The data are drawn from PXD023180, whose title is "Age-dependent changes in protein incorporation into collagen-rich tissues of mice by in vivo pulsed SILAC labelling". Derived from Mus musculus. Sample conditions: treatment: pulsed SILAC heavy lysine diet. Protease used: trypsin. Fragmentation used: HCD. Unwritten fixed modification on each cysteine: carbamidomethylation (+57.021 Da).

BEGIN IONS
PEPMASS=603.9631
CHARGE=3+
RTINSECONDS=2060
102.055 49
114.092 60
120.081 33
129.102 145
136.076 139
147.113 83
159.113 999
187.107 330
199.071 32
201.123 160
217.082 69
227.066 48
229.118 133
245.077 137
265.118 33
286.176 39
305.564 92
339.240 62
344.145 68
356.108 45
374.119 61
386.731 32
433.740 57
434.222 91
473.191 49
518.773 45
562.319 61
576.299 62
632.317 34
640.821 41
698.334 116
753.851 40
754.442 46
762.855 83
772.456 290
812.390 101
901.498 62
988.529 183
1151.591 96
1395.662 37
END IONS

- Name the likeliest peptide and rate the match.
  SVVEDEYSEPLKGTEK (prob. 99%)

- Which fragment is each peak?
  102.055 = immonium E | 129.102 = y1-H2O+ | 136.076 = immonium Y | 147.113 = y1+ | 159.113 = a2+ | 187.107 = b2+ | 199.071 = SE-H2O internal | 201.123 = VE-CO internal | 217.082 = SE internal | 227.066 = ED-H2O internal | 229.118 = VE internal | 245.077 = ED internal | 286.176 = b3+ | 339.240 = PLK internal | 344.145 = VED internal | 356.108 = EDE-H2O internal | 374.119 = EDE internal | 386.731 = y7++ | 434.222 = y4+ | 473.191 = VEDE internal | 562.319 = y5+ | 576.299 = y10++ | 640.821 = y11++ | 698.334 = y12++ | 753.851 = y13-H2O++ | 754.442 = y7-H2O+ | 762.855 = y13++ | 772.456 = y7+ | 812.390 = y14++ | 901.498 = y8+ | 988.529 = y9+ | 1151.591 = y10+ | 1395.662 = y12+